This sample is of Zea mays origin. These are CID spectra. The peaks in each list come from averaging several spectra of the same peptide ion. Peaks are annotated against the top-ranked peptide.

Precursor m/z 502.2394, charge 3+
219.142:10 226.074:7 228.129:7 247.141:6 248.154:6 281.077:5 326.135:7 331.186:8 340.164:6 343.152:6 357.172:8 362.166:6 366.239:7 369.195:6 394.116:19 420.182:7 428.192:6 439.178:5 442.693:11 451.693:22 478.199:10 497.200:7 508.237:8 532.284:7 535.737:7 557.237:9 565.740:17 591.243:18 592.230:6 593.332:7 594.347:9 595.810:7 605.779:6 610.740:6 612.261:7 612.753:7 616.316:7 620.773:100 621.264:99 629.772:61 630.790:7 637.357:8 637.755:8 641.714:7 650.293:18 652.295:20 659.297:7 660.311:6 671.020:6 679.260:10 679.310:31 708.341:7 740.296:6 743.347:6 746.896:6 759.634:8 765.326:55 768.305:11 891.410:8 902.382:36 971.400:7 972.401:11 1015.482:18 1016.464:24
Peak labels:
  219.142 a2
  228.129 internal-VQ
  247.141 b2
  343.152 internal-VQD
  357.172 internal-QDI
  362.166 b6-NH3 2+
  420.182 y10 3+
  428.192 b7 2+
  442.693 y7-H2O 2+
  451.693 y7 2+
  508.237 y8 2+
  557.237 y9-NH3 2+
  565.740 y9 2+
  620.773 y10-H2O 2+
  621.264 y10-NH3 2+
  629.772 y10 2+
  650.293 y5
  679.310 y11 2+
  765.326 y6
  902.382 y7
  1015.482 y8
Likeliest peptide: FVQDIHDMMVNR (0.99)
Mods: none
Theoretical neutral mass: 1503.6963 Da